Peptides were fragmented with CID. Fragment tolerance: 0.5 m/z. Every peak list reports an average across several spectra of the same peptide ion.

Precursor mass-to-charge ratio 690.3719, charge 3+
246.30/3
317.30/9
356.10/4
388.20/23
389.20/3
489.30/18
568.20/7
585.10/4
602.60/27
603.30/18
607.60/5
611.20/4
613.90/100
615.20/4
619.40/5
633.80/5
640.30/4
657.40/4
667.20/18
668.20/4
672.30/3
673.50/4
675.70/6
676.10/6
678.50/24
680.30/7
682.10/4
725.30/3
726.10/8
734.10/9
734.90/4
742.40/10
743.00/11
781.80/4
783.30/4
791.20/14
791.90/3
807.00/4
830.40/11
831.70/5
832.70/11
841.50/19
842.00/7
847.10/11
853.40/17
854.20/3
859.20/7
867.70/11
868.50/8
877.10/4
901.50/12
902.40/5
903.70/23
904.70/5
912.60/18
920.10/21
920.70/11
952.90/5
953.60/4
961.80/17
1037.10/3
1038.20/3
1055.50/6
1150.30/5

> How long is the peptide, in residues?
Residues: 20.

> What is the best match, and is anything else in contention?
  ETPEEVAAEVLAEVITAAVK | 0.99

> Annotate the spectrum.
602.60 → y6
388.20 → y4
903.70 → b18-18^2
920.10 → y18^2
841.50 → b16^2
489.30 → y5
667.20 → b6-18
912.60 → b18^2
961.80 → y19-18^2 or b19^2
791.20 → b15^2
901.50 → y9
832.70 → b16-18^2
830.40 → y8
742.40 → y15^2
317.30 → y3
568.20 → b5-18
1055.50 → b10
902.40 → y9 isotope
807.00 → y16^2
668.20 → b6-18 isotope
877.10 → b17^2
246.30 → y2
389.20 → y4 isotope

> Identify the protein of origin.
A-kinase anchor protein 8 (Akap8, Q63014), residues 564 to 583.